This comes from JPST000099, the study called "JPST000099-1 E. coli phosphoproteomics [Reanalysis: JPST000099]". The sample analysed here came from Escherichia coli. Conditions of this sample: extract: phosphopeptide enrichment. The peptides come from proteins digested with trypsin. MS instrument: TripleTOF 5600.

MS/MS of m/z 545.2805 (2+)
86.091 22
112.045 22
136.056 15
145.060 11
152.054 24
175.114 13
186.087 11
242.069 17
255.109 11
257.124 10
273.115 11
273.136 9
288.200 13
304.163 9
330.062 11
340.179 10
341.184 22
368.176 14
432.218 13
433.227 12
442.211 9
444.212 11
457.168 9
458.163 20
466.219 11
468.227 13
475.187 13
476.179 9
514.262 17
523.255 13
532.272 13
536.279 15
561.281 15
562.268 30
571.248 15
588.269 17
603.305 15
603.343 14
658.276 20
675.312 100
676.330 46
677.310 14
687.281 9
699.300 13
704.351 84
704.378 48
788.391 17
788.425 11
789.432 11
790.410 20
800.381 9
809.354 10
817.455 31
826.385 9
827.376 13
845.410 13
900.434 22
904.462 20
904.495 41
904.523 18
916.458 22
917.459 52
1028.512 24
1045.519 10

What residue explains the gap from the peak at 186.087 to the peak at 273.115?
The spacing comes out at 87.028. That corresponds to serine (S), residue mass 87.032.

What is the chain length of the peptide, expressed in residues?
Peptide length = 10 residues.

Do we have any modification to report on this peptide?
Negative.

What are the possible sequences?
ANSITADEIR
Match probability: 0.99
Could also be: nothing close

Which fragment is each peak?
175.114: y1, 186.087: b2, 255.109: b3-18, 273.115: b3, 288.200: y2, 514.262: y4-18, 532.272: y4, 536.279: precursor-18(2+), 603.305: y5, 704.351: y6, 817.455: y7, 904.462: y8

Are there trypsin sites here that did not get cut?
None were missed.

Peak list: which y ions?
y1, y2, y4, y5, y6, y7 and y8.

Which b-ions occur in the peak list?
b2 and b3.

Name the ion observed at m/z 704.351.
m/z: 704.351 | Ion: y6 | Description: the last 6 residues (TADEIR), charge 1+